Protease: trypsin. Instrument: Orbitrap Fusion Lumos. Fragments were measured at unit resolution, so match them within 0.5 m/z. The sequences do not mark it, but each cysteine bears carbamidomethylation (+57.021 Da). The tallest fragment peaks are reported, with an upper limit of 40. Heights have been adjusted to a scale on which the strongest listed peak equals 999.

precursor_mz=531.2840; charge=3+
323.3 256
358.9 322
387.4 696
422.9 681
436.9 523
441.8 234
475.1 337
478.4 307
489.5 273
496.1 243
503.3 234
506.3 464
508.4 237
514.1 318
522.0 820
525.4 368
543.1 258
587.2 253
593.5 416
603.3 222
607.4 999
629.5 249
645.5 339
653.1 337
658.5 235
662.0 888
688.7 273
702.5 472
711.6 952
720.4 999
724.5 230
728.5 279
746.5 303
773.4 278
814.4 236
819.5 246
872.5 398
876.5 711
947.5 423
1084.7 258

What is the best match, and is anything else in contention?
GIVHTHAGVLTQCAK
Match confidence: 0.99

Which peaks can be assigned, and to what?
506.3 is y4 | 607.4 is y5 | 720.4 is y6 | 819.5 is y7 | 876.5 is y8 | 947.5 is y9 | 1084.7 is y10 | 543.1 is y10²⁺ | 593.5 is y11²⁺ | 662.0 is y12²⁺ | 441.8 is y12³⁺ | 711.6 is y13²⁺ | 508.4 is b5 | 645.5 is b6 | 323.3 is b6²⁺ | 358.9 is b7²⁺ | 773.4 is b8 | 387.4 is b8²⁺ | 872.5 is b9 | 436.9 is b9²⁺ | 525.4 is precursor-H2O³⁺

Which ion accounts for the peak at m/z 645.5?
m/z 645.5 is labelled b6, which refers to the first 6 residues (GIVHTH), charge 1+.

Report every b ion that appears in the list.
b5, b6, b7, b8 and b9.

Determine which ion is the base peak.
m/z 607.4 is y5: the last 5 residues (TQCAK), charge 1+.

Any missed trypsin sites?
Missed sites: 0.